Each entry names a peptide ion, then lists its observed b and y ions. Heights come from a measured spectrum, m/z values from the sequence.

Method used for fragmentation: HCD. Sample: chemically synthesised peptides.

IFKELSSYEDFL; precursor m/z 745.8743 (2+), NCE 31
MZ:132.1019, intensity:30.00, ann:y1+
MZ:261.1598, intensity:30.00, ann:b2+
MZ:279.1703, intensity:100.00, ann:y2+
MZ:518.2973, intensity:50.00, ann:b4+
MZ:606.7928, intensity:30.00, ann:b10++
MZ:631.3813, intensity:50.00, ann:b5+
MZ:718.4134, intensity:20.00, ann:b6+
MZ:805.4454, intensity:20.00, ann:b7+
MZ:968.5088, intensity:20.00, ann:b8+
MZ:1097.5514, intensity:10.00, ann:b9+
MZ:1212.5782, intensity:89.99, ann:b10+
MZ:1230.5889, intensity:20.00, ann:y10+
MZ:1359.6467, intensity:10.00, ann:b11+

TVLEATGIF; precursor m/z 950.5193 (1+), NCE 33
MZ:201.1234, intensity:100.00, ann:b2+
MZ:279.1703, intensity:9.00, ann:y2+
MZ:314.2074, intensity:60.01, ann:b3+
MZ:443.2500, intensity:50.00, ann:b4+
MZ:508.2766, intensity:10.00, ann:y5+
MZ:514.2871, intensity:31.01, ann:b5+
MZ:672.3563, intensity:38.99, ann:b7+

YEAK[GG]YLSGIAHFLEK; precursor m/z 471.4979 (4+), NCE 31
MZ:147.1128, intensity:18.01, ann:y1+
MZ:276.1554, intensity:7.00, ann:y2+
MZ:293.1132, intensity:38.99, ann:b2+
MZ:303.6477, intensity:3.00, ann:b4++
MZ:334.5187, intensity:2.00, ann:y9+++
MZ:337.1870, intensity:9.00, ann:y5++
MZ:364.1503, intensity:8.00, ann:b3+
MZ:372.7056, intensity:18.99, ann:y6++
MZ:385.1794, intensity:2.00, ann:b5++
MZ:389.2395, intensity:9.00, ann:y3+
MZ:429.2476, intensity:11.00, ann:y7++
MZ:457.7584, intensity:29.00, ann:y8++
MZ:501.2744, intensity:100.00, ann:y9++
MZ:507.2804, intensity:3.00, ann:y12+++
MZ:530.9595, intensity:7.00, ann:y13+++
MZ:536.3079, intensity:20.00, ann:y4+
MZ:557.8164, intensity:18.99, ann:y10++
MZ:606.2882, intensity:8.00, ann:b4+
MZ:639.3481, intensity:17.00, ann:y11++
MZ:673.3668, intensity:25.00, ann:y5+
MZ:744.4039, intensity:42.99, ann:y6+
MZ:760.4170, intensity:2.00, ann:y12++
MZ:769.3515, intensity:11.00, ann:b5+
MZ:857.4880, intensity:4.00, ann:y7+
MZ:914.5094, intensity:9.00, ann:y8+
MZ:1001.5414, intensity:13.00, ann:y9+
MZ:1114.6255, intensity:2.00, ann:y10+

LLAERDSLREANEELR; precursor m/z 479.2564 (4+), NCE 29
MZ:175.1190, intensity:2.00, ann:y1+
MZ:227.1754, intensity:3.00, ann:b2+
MZ:288.2030, intensity:6.00, ann:y2+
MZ:496.5902, intensity:2.00, ann:y12+++
MZ:539.6044, intensity:3.00, ann:y13+++
MZ:563.2834, intensity:100.00, ann:y14+++
MZ:600.9781, intensity:58.98, ann:y15+++
MZ:608.8177, intensity:4.00, ann:y10++

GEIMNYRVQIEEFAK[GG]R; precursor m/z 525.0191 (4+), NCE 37
MZ:175.1190, intensity:41.99, ann:y1+
MZ:187.0713, intensity:62.01, ann:b2+
MZ:300.1554, intensity:22.00, ann:b3+
MZ:318.1848, intensity:4.00, ann:y4++
MZ:382.7061, intensity:3.00, ann:y5++
MZ:417.2568, intensity:24.00, ann:y2+
MZ:488.2939, intensity:52.98, ann:y3+
MZ:635.3624, intensity:68.02, ann:y4+
MZ:695.3835, intensity:11.00, ann:y10++
MZ:764.4050, intensity:62.01, ann:y5+
MZ:776.9152, intensity:34.01, ann:y11++
MZ:833.9366, intensity:100.00, ann:y12++
MZ:893.4476, intensity:37.01, ann:y6+
MZ:899.4568, intensity:54.98, ann:y13++
MZ:1006.5316, intensity:17.00, ann:y7+
MZ:1091.5303, intensity:5.00, ann:b9+
MZ:1233.6586, intensity:3.00, ann:y9+

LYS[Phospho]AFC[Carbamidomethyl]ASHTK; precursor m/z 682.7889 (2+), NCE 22
MZ:147.1128, intensity:14.00, ann:y1+
MZ:248.1605, intensity:30.00, ann:y2+
MZ:277.1547, intensity:45.00, ann:b2+
MZ:385.2194, intensity:22.00, ann:y3+
MZ:444.1530, intensity:33.01, ann:b3+
MZ:472.2514, intensity:38.99, ann:y4+
MZ:515.1901, intensity:6.00, ann:b4+
MZ:543.2885, intensity:33.01, ann:y5+
MZ:544.7151, intensity:85.01, ann:y9++
MZ:626.2468, intensity:48.00, ann:y10++
MZ:662.2585, intensity:10.00, ann:b5+
MZ:703.3192, intensity:100.00, ann:y6+
MZ:850.3876, intensity:81.98, ann:y7+
MZ:921.4247, intensity:56.98, ann:y8+
MZ:1088.4231, intensity:74.02, ann:y9+
MZ:1117.4172, intensity:17.00, ann:b9+
MZ:1218.4650, intensity:9.00, ann:b10+

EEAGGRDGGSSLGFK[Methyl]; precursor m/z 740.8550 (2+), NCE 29
MZ:161.1284, intensity:38.99, ann:y1+
MZ:259.0925, intensity:10.00, ann:b2+
MZ:308.1969, intensity:20.00, ann:y2+
MZ:365.2183, intensity:30.00, ann:y3+
MZ:478.3024, intensity:4.00, ann:y4+
MZ:587.2602, intensity:5.00, ann:b13++
MZ:600.2736, intensity:6.00, ann:b6+
MZ:611.8124, intensity:100.00, ann:y13++
MZ:676.3337, intensity:58.01, ann:y14++
MZ:709.3879, intensity:6.00, ann:y7+
MZ:715.3005, intensity:32.01, ann:b7+
MZ:766.4094, intensity:38.99, ann:y8+
MZ:881.4363, intensity:23.00, ann:y9+
MZ:1003.4075, intensity:6.00, ann:b11+
MZ:1116.4916, intensity:11.00, ann:b12+
MZ:1173.5131, intensity:23.00, ann:b13+
MZ:1320.5815, intensity:25.00, ann:b14+